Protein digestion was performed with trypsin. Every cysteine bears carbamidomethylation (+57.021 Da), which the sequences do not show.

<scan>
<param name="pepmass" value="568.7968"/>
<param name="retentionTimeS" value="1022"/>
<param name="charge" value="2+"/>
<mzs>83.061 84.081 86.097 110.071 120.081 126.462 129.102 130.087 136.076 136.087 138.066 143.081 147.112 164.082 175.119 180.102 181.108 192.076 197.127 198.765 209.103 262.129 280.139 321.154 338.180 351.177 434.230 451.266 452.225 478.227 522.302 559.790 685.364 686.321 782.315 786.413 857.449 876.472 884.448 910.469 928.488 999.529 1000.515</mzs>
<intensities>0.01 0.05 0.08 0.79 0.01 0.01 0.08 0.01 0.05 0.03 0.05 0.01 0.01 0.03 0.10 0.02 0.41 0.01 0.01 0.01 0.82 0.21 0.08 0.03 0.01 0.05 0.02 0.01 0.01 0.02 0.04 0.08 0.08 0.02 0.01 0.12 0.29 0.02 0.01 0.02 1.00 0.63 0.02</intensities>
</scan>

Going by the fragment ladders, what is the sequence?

For precursor m/z 568.7968 and charge 2+: neutral mass 1135.579 Da.

y series, C-terminal end first, starting from the mass of water plus a proton (19.018):
y1 175.119: +156.101 = R
y2 338.180: +163.061 = Y
y3 451.266: +113.086 = L/I
y4 522.302: +71.036 = A
y5 685.364: +163.062 = Y
y6 786.413: +101.049 = T
y7 857.449: +71.036 = A
y8 928.488: +71.039 = A
y9 999.529: +71.041 = A
Going from the last y ion to the whole peptide (MH+): 137.06 = H

Starting from a proton (1.007), the b series reads from the N-terminus:
b2 209.103: +208.096 = maybe A + H; order not shown
b3 280.139: +71.036 = A
b4 351.177: +71.038 = A
b5 452.225: +101.048 = T
b7 686.321: +234.096 = maybe A + Y, or F + S, or H + P; order not shown
What remains between the final b ion and the whole peptide (MH+, less water)? 432.25 = unidentified residues

Match = HAAATYALYR, mass (calc.) = 1135.577 Da. The ladders do not distinguish L from I.

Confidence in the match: very high
Annotated peaks: 86.097 -> L/I immonium; 110.071 -> H immonium; 136.076 -> Y immonium; 143.081 -> int. AA; 175.119 -> y1+; 181.108 -> a2+; 209.103 -> b2+; 262.129 -> b3-H2O+; 280.139 -> b3+; 321.154 -> y2-NH3+; 338.180 -> y2+; 351.177 -> b4+; 451.266 -> y3+; 452.225 -> b5+; 522.302 -> y4+; 559.790 -> precursor-H2O++; 685.364 -> y5+; 686.321 -> b7+; 786.413 -> y6+; 857.449 -> y7+; 910.469 -> y8-H2O+; 928.488 -> y8+; 999.529 -> y9+